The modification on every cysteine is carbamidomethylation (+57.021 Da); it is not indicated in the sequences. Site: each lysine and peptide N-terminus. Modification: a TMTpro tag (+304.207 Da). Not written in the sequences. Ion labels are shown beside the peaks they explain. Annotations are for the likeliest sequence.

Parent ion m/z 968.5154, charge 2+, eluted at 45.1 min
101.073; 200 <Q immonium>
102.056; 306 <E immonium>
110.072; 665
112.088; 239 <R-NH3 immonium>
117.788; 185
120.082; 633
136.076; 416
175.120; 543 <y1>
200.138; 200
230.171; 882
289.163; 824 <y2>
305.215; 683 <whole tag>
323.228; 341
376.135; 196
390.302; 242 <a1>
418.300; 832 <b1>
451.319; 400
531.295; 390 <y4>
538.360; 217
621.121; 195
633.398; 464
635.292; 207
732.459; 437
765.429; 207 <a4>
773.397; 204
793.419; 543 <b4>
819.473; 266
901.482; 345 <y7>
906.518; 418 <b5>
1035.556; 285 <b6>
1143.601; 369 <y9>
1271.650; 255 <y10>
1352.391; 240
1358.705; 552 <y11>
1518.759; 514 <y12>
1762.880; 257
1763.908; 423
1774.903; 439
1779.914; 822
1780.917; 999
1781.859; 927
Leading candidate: LCSQLEQLELENR
Certainty: 99%
Not ruled out: n/a
Molecular formula: C75[13C]7H139N21[15N]2O28S
Error: +5.5 ppm
Share of listed intensity explained: 44%
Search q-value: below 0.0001
Source protein: GRIP1-associated protein 1 (Gripap1, Q8VD04)
Observed mass: 1935.016 Da
Residues whose order the peaks leave open: Q7-E9, L10-E11

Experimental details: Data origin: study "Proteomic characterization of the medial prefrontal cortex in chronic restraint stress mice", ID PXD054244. The specimen is from Mus musculus. Conditions of this sample: material: medial prefrontal cortex. Proteins were cut into peptides with trypsin. Tandem mass spectra were obtained on Orbitrap Fusion Lumos.